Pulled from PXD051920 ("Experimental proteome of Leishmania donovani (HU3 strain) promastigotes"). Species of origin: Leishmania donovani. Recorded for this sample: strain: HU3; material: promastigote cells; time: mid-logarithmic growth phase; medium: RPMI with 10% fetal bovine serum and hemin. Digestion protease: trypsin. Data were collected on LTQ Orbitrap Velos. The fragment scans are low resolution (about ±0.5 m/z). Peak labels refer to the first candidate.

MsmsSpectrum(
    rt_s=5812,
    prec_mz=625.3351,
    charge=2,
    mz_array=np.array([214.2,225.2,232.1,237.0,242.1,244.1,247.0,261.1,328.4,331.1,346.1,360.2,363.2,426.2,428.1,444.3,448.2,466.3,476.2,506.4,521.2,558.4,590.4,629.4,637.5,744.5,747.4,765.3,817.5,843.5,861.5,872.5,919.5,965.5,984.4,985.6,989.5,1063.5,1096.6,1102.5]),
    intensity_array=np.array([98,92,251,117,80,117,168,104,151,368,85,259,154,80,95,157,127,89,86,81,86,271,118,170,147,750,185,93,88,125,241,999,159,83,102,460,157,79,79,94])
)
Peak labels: y2 +GR (232.1), y3 +V (331.1), y4 +I (444.3), y5 +N (558.4), y6 +A (629.4), y7 +D (744.5), y8 +Q (872.5), y9 +I (985.6), b4 (506.4), b8 (919.5), y2-H2O (214.2), y4-H2O (426.2), b3-H2O (360.2), a2 (237.0)
Rank 1: YTIQDANIVGR (0.99)
Elemental formula: C54H88N16O18; Error: +7.5 ppm; Matched intensity: 58%; Bonds covered: 8 of 10; Protein: Associated kinase of Tb14-3-3, putative (CGC20_9250, A0A3S7WV74); Taxon: Leishmania donovani